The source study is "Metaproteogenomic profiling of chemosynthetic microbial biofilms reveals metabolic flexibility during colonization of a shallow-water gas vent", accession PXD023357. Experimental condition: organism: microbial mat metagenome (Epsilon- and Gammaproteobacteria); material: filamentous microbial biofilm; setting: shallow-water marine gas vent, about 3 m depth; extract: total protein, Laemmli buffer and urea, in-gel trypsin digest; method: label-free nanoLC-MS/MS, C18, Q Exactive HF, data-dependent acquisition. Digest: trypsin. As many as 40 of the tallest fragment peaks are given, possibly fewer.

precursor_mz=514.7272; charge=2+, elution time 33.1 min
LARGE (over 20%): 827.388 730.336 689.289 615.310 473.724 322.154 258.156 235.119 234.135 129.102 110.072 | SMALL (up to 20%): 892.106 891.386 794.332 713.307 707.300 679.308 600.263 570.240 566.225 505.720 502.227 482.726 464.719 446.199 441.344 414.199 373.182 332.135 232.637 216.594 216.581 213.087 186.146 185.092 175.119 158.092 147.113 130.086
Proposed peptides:
#1 HPDIEDM[Oxidation]R (prob. 0.99)
Modified residues: oxidation on M7; Bond coverage: 6 of 7; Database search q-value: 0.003; Observed mass: 1027.440 Da; Order not fixed by the main ion series: E5-D6
What each peak is:
mz,ion
110.072,imm H
158.092,y1-NH3
175.119,y1
185.092,internal-PD-CO
213.087,internal-PD
235.119,b2
258.156,y2-CH4SO
322.154,y2
332.135,b3-H2O
373.182,y3-CH4SO
414.199,y7-CH4SO++
446.199,y7++
482.726,precursor-CH4SO++
502.227,y4-CH4SO
505.720,precursor-H2O++
566.225,y4
570.240,internal-PDIED
615.310,y5-CH4SO
679.308,y5
689.289,b6-H2O
707.300,b6
730.336,y6-CH4SO
794.332,y6
827.388,y7-CH4SO
891.386,y7